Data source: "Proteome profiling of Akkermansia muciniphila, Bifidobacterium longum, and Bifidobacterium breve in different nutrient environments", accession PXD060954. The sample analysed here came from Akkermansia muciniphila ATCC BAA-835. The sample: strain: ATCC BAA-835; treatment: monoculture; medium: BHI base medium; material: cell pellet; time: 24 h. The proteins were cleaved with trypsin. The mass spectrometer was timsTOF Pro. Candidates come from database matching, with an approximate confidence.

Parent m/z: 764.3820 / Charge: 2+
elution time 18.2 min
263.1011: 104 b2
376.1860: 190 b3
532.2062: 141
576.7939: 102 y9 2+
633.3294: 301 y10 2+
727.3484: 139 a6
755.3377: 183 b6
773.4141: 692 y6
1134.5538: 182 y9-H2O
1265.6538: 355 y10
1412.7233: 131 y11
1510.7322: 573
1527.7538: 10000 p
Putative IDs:
1. DFLQNHPEWTLK 0.90
Modifications: none
Intensity explained: 95%
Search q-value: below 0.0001
Measured neutral mass: 1526.749 Da
Order not fixed by the main ion series: Q4-H6, P7-K12